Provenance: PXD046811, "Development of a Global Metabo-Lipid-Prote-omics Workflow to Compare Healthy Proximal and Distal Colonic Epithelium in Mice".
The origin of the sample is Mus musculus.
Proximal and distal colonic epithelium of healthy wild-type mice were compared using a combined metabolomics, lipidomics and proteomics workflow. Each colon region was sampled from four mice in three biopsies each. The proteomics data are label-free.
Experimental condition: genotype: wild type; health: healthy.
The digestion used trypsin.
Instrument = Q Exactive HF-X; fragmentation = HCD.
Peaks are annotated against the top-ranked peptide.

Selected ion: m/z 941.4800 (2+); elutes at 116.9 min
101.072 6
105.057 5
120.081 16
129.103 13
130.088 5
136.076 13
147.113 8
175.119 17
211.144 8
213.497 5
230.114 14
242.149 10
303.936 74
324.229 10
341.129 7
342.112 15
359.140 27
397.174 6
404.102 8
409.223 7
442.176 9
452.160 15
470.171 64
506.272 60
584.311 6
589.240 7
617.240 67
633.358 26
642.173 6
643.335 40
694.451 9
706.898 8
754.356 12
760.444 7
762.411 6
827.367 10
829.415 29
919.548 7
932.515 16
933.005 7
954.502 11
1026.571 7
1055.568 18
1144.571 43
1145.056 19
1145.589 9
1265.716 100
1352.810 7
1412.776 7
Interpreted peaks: {"175.12": "y1 +R", "409.22": "y3 +YA", "506.27": "y4 +P", "643.34": "y5 +H", "829.42": "y6 +W", "1055.57": "y8 +IL", "1265.72": "y10 +PL", "633.36": "y10^2", "1412.78": "y11 +F", "706.90": "y11^2", "762.41": "y12^2 +Q[-17.0265]", "359.14": "b3 +C[+57.0215]PT", "470.17": "b4 +Q[-17.0265]", "617.24": "b5 +F", "827.37": "b7 +PL", "341.13": "b3-18", "452.16": "b4-18", "442.18": "a4", "211.14": "internal-PL", "324.23": "internal-PLI", "120.08": "Imm-F", "136.08": "Imm-Y"}
Candidate: C[+57.0215]PTQ[-17.0265]FPLILWHPYAR [moderate]
Measured neutral mass: 1880.945 Da